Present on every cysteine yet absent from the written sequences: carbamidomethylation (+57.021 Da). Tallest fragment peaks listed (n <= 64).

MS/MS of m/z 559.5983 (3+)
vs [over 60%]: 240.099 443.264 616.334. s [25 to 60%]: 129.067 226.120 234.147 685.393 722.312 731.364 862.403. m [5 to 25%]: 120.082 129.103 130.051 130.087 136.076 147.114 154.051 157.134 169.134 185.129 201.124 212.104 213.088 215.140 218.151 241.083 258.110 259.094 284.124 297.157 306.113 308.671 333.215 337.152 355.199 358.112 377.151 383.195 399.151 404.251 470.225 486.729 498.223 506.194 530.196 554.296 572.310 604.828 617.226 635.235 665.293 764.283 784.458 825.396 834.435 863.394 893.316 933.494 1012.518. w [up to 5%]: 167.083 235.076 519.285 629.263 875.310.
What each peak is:
* 147.11 = y1 +K
* 218.15 = y2 +A
* 443.26 = y4 +PQ
* 572.31 = y5 +E
* 685.39 = y6 +I
* 784.46 = y7 +V
* 235.08 = b2 +SM[Oxidation]
* 306.11 = b3 +A
* 377.15 = b4 +A
* 506.19 = b5 +E
* 635.24 = b6 +E
* 764.28 = b7 +E
* 893.32 = b8 +E
* 129.10 = y1-H2O
* 130.09 = y1-NH3
* 201.12 = y2-NH3
* 554.30 = y5-H2O
* 617.23 = b6-H2O
* 875.31 = b8-H2O
* 297.16 = PQA internal
ID: SM[Oxidation]AAEEEEVIEPQAK
Estimated confidence: confident
Also possible: n/a
Mods: oxidation on M2 | Theoretical neutral mass: 1675.7611 Da | Precursor error: +7.1 ppm | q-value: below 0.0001 | Precursor neutral mass: 1675.773 Da | Residues the ladder does not order: S1-M2, P12-Q13

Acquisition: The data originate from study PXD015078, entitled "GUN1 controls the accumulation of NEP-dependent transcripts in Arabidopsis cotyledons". Sample species: Arabidopsis thaliana. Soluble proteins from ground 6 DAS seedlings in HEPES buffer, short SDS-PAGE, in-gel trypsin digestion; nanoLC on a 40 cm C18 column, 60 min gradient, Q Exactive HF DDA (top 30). Recorded for this sample: strain: Col-0; genotype: wild type; material: seedlings (cotyledons); treatment: lincomycin; time: 6 days after sowing; extract: soluble protein fraction. The protease here was trypsin.